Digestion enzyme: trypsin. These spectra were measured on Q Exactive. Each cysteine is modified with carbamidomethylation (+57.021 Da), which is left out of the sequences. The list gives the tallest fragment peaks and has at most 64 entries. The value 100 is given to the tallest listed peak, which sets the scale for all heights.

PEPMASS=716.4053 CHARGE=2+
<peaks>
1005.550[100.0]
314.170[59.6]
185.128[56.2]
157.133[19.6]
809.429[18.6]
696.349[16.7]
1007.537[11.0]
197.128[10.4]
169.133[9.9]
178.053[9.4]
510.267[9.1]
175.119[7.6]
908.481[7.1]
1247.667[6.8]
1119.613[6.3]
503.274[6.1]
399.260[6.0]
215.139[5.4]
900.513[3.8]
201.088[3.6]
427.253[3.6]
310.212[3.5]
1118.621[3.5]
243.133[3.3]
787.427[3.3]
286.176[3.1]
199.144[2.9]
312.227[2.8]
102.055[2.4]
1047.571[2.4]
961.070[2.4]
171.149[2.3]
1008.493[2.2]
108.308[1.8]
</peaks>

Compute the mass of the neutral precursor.
1430.796 Da; that is (m/z − 1.00728) times 2.

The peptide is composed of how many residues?
It contains 12 residues.

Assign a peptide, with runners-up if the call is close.
LAELPVLWAYTR - 0.99

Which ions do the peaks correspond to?
175.119 y1, 510.267 y4, 696.349 y5, 809.429 y6, 1005.550 y8, 503.274 y8++, 1118.621 y9, 1247.667 y10, 185.128 b2, 314.170 b3, 427.253 b4, 157.133 a2, 286.176 a3, 399.260 a4, 169.133 internal-PV-CO, 197.128 internal-PV, 201.088 internal-AE, 215.139 internal-EL-CO, 243.133 internal-EL, 310.212 internal-LPV, 102.055 imm E